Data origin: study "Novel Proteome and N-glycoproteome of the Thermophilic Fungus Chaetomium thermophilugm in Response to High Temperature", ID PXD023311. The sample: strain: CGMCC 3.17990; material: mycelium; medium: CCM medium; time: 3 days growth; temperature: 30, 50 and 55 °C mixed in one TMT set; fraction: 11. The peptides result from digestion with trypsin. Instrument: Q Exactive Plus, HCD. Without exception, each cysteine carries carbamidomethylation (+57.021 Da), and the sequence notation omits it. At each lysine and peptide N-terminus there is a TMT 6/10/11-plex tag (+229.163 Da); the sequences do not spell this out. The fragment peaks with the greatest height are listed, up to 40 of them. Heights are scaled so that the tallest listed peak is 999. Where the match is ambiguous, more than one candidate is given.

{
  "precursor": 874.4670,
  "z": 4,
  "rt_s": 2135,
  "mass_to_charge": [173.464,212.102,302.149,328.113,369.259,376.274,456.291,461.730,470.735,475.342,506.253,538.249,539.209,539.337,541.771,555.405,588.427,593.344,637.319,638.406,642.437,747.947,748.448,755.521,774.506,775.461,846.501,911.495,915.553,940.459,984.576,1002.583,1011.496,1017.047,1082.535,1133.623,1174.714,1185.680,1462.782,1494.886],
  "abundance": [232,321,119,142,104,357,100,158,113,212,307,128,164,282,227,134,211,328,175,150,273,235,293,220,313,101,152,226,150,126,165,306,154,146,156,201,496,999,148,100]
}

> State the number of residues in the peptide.
Residue count: 27.

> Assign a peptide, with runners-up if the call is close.
VLLSICSMLTDPNPDDPLVPEIAHVYK
Confidence: 0.99

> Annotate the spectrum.
212.10 [internal PN] | 328.11 [internal PDD] | 376.27 [y1] | 538.25 [internal PDDPL] | 539.21 [internal PNPDD] | 539.34 [y2] | 555.41 [b3] | 593.34 [y8^2+] | 637.32 [internal PDDPLV] | 638.41 [y3] | 642.44 [b4] | 747.95 [y11^2+] | 748.45 [y11^2+ isotope] | 755.52 [b5] | 775.46 [y4] | 846.50 [y5] | 911.50 [y14^2+] | 915.55 [b6] | 984.58 [b7-H2O] | 1002.58 [b7] | 1017.05 [y16^2+] | 1133.62 [b8] | 1185.68 [y8] | 1462.78 [b11] | 1494.89 [y11]

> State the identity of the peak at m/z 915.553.
mz=915.553; ion=b6; description=the first 6 residues (VLLSIC), charge 1+

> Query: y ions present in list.
y1, y2, y3, y4, y5, y8, y11, y14 and y16.

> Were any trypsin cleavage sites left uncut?
There are none.

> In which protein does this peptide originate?
Ubiquitin-conjugating enzyme E2-16 kDa (CTHT_0016670, G0S2B7, Chaetomium thermophilum), residues 102 to 128.